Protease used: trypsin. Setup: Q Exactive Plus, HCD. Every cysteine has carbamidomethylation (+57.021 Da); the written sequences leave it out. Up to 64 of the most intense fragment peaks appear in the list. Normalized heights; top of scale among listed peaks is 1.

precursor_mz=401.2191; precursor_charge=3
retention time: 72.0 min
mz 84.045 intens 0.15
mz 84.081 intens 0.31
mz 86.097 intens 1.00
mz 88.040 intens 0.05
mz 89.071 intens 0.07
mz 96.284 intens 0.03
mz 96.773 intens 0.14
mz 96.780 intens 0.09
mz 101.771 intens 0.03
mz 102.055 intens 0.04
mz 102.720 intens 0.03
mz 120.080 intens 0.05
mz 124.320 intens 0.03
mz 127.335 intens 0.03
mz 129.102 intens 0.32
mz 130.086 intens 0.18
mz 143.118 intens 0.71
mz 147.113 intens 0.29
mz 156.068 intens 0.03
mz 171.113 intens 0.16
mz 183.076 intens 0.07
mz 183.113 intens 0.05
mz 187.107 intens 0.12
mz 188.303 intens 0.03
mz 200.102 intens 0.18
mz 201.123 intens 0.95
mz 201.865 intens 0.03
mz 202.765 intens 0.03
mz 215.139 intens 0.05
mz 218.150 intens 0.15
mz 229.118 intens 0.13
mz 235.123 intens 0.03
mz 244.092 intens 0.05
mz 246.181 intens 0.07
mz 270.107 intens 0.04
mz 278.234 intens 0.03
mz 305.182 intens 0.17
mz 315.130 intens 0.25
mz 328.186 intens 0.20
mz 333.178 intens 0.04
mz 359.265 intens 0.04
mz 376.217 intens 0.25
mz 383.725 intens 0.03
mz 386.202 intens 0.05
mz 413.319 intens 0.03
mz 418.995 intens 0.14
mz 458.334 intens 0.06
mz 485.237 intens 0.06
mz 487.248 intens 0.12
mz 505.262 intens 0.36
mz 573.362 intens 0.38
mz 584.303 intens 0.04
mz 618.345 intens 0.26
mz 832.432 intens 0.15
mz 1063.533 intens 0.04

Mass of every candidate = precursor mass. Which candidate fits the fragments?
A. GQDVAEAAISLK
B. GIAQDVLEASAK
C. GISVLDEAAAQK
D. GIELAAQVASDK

Answer B: GIAQDVLEASAK.

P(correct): 99%
Matched peaks:
imm(L/I) 86.097
y2-NH3 201.123
a2 143.118
y5 505.262
y1-H2O 129.102
imm(K-NH3) 84.081
y1 147.113
y6 618.345
internal AQD 315.130
y4 376.217
internal DVL 328.186
y1-NH3 130.086
internal AQ 200.102
y3 305.182
b2 171.113
y2 218.150
imm(E-H2O) 84.045
y5-H2O 487.248
b5 485.237
imm(D) 88.040
internal QD 244.092
imm(E) 102.055
b6 584.303